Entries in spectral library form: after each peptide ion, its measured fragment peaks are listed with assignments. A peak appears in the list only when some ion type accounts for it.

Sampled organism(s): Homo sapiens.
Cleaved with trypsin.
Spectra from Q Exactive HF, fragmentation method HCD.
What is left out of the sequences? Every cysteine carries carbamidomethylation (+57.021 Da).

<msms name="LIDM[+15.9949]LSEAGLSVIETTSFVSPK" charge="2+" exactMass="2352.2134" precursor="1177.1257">
<mz>244.169 331.200 342.205 376.155 429.236 489.241 560.309 577.346 602.328 647.349 664.366 765.418 866.468 889.436 946.462 995.505 1108.593 1207.649 1294.693 1464.797 1535.834 1664.875</mz>
<intensity>33 56 28 59 18 56 16 18 23 44 26 24 30 16 19 44 62 32 98 100 68 34</intensity>
<ion>"y(2)" "y(3)" "b(3)" "int(IDM[+15.9949])" "int(SVIE)" "b(4)" "y(5)-17" "y(5)" "b(5)" "y(6)-17" "y(6)" "y(7)" "y(8)" "b(8)" "b(9)" "y(9)" "y(10)" "y(11)" "y(12)" "y(14)" "y(15)" "y(16)"</ion>
</msms>
Assignment confidence: very high

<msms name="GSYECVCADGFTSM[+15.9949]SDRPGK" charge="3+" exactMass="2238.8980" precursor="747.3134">
<mz>290.117 301.189 308.127 437.173 453.150 457.294 572.308 599.784 657.302 659.354 692.816 764.332 772.835 790.372 806.376 822.362 893.413 930.468 957.906 966.907 967.411 994.467 1141.532 1198.553 1313.579 1384.635 1544.635</mz>
<intensity>62 33 22 16 21 46 15 23 20 41 30 19 100 23 26 58 66 37 19 25 35 65 17 49 35 28 24</intensity>
<ion>"b(3)-18" "y(3)" "b(3)" "b(4)" "int(YEC)" "y(4)" "y(5)" "y(11)(2+)" "y(12)(2+)" "y(6)" "y(13)(2+)" "y(14)-17(2+)" "y(14)(2+)" "y(15)-64(2+)" "y(7)" "y(15)(2+)" "y(8)" "y(9)-64" "y(17)-18(2+)" "y(17)(2+)" "y(17)(2+)+i" "y(9)" "y(10)" "y(11)" "y(12)" "y(13)" "y(14)"</ion>
</msms>
Assignment confidence: very high

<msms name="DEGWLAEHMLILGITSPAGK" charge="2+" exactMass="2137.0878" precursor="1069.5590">
<mz>159.093 204.134 302.098 354.214 372.226 459.257 488.176 560.299 601.263 672.300 730.421 801.346 843.502 910.410 938.407 947.525 956.585 1061.036 1337.740 1408.716 1465.696 1537.818 1578.769 1579.765</mz>
<intensity>27 33 19 10 100 37 24 32 13 14 45 10 45 12 32 10 24 15 33 27 19 28 16 17</intensity>
<ion>"immonium W" "y(2)" "b(3)" "y(4)-18" "y(4)" "y(5)" "b(4)" "y(6)" "b(5)" "b(6)" "y(8)" "b(7)" "y(9)" "a(8)" "b(8)" "y(18)(2+)" "y(10)" "parent-17(2+)" "y(13)" "b(12)" "b(13)" "y(15)" "b(14)" "b(14)+i"</ion>
</msms>
Assignment confidence: very high

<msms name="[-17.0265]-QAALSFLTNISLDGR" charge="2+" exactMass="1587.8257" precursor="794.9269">
<mz>120.081 175.120 232.141 367.200 454.237 547.288 875.453 988.555</mz>
<intensity>100 75 19 18 14 19 26 27</intensity>
<ion>"immonium F" "y(1)" "y(2)" "b(4)" "b(5)" "y(5)" "y(8)" "y(9)"</ion>
</msms>
Assignment confidence: very high